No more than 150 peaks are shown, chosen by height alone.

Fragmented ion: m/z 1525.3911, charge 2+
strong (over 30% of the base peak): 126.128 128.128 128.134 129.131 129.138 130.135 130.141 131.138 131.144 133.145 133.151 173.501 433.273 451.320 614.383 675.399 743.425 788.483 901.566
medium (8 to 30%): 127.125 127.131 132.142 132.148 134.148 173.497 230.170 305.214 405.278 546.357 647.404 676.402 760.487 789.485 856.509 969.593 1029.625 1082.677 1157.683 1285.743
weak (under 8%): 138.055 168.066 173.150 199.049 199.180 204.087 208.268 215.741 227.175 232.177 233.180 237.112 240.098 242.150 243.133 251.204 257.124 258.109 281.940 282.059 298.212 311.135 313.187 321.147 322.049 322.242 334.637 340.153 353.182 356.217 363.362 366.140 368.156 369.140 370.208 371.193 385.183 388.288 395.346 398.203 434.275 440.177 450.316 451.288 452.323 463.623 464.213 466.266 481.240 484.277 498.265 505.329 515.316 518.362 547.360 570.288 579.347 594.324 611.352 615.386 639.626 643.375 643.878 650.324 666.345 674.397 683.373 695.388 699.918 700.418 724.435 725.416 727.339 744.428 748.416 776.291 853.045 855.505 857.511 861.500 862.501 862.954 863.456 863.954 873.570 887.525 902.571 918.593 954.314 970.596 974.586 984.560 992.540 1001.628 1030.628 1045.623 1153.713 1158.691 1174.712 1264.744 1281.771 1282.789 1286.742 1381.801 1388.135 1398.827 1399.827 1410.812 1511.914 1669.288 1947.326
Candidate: [TMTpro]-QLEILQQQLLQEQALLLEYK[TMTpro], 99%
Mods: a TMTpro tag on the N-terminus and a TMTpro tag on K20 | Molecular formula: C127[13C]14H235N29[15N]4O40 | Calculated monoisotopic mass: 3048.7720 Da | Explained intensity: 82% | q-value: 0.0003 | Source protein: non-specific serine/threonine protein kinase (Mink1, A0A0G2JV77) | Residues: 462-481 | Protein's organism: Rattus norvegicus | Stretches of unproven order: none
Ions assigned:
126.128,tag reporter
127.125,tag reporter
127.131,tag reporter
128.128,tag reporter
128.134,tag reporter
129.131,tag reporter
129.138,tag reporter
130.135,tag reporter
130.141,tag reporter
131.138,tag reporter
131.144,tag reporter
132.142,tag reporter
132.148,tag reporter
133.145,tag reporter
133.151,tag reporter
134.148,tag reporter
199.180,internal IL-CO
227.175,internal IL
240.098,internal QE-H2O
242.150,internal LQ
243.133,internal LE
257.124,internal QQ
258.109,internal QE
298.212,internal ALL
305.214,intact tag
313.187,internal QAL
353.182,internal LQE-H2O
356.217,internal LEI
370.208,internal LQQ
371.193,internal LQE
385.183,internal QQQ
405.278,a1
433.273,b1
434.275,b1 13C
451.320,y1
452.323,y1 13C
484.277,internal EILQ
498.265,internal LQQQ
518.362,a2
546.357,b2
547.360,b2 13C
614.383,y2
615.386,y2 13C
647.404,a3
675.399,b3
676.402,b3 13C
725.416,y3-H2O
743.425,y3
744.428,y3 13C
760.487,a4
788.483,b4
789.485,b4 13C
856.509,y4
857.511,y4 13C
873.570,a5
901.566,b5
902.571,b5 13C
969.593,y5
970.596,y5 13C
1001.628,a6
1029.625,b6
1030.628,b6 13C
1082.677,y6
1153.713,y7
1157.683,b7
1158.691,b7 13C
1264.744,y8-NH3
1281.771,y8
1285.743,b8
1286.742,b8 13C
1381.801,b9-NH3
1398.827,b9
1399.827,b9 13C
1410.812,y9
1511.914,b10

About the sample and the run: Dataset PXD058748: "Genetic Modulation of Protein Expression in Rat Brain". Sample source (organism): Rattus norvegicus. Sample details: material: whole brain. enzyme=trypsin. Spectra were recorded on Orbitrap Fusion using HCD fragmentation.